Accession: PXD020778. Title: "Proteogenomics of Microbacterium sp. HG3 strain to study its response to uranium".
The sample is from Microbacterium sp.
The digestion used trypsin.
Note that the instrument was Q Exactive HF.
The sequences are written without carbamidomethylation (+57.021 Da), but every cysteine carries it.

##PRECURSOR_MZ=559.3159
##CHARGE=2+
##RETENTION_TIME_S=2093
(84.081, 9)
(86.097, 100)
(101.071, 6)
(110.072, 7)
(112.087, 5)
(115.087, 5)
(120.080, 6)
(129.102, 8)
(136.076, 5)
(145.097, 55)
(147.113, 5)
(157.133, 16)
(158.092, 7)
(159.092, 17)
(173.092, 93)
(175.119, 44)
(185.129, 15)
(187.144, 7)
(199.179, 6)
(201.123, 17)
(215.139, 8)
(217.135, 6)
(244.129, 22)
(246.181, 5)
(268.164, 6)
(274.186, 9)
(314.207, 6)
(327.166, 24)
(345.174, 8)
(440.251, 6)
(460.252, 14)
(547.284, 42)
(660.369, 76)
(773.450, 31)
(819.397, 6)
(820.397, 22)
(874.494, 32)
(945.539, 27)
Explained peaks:
  175.119 y1
  274.186 y2
  460.252 y4
  547.284 y5
  660.369 y6
  773.450 y7
  874.494 y8
  945.539 y9
  173.092 b2
  244.129 b3
  345.174 b4
  158.092 y1-NH3
  327.166 b4-H2O
  440.251 b5-H2O
  145.097 a2
  187.144 int TI-CO
  201.123 int IS
  215.139 int TI
  314.207 int IIS
  86.097 immonium L/I
  112.087 immonium R-NH3
Best candidate: TAATIISGEVR (prob. 99%)
Chemical formula: C47H84N14O17
Error: +3.0 ppm
Cleavages seen: 8 of 10
Residues whose order the peaks leave open: T1-A2, G8-E9